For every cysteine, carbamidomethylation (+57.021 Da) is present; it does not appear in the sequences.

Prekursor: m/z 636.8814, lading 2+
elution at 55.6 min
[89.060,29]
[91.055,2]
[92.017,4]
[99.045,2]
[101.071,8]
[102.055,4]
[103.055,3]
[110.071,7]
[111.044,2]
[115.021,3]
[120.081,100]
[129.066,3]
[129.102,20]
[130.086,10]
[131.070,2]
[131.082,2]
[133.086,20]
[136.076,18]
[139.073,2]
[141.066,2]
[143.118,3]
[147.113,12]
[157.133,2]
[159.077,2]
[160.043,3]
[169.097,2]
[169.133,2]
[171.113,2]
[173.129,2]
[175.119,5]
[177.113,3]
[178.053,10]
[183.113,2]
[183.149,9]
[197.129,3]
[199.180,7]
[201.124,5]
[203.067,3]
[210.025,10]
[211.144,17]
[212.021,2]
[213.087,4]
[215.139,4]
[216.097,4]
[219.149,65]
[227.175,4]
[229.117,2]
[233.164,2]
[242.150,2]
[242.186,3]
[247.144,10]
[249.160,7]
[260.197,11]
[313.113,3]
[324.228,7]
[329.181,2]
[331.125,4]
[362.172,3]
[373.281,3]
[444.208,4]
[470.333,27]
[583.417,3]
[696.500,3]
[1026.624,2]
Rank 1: FVDSQLLPLIK, probability 99%
Modifications: none
Elemental formula: C61H101N13O16
Calculated monoisotopic mass: 1271.7489 Da
Explained intensity: 65%
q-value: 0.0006
Assignments:
mz,ion
147.11,y1
260.20,y2
373.28,y3
470.33,y4
583.42,y5
696.50,y6
1026.62,y9
247.14,b2
362.17,b3
129.10,y1-H2O
130.09,y1-NH3
242.19,y2-H2O
219.15,a2
183.15,internal LP-CO
199.18,internal LL-CO
203.07,internal DS
211.14,internal LP
216.10,internal SQ
227.18,internal LL
242.15,internal QL
313.11,internal DSQ-H2O
324.23,internal LLP
329.18,internal SQL
331.13,internal DSQ
444.21,internal DSQL
101.07,imm. Q
120.08,imm. F

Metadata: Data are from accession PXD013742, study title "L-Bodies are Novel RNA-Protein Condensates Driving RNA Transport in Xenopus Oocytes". Source species: Xenopus laevis. The sample: material: oocyte lysate, cross-linked, size-exclusion void-volume fractions; time: stage II oocyte. Proteins were subjected to digestion with trypsin. The instrument used was Q Exactive.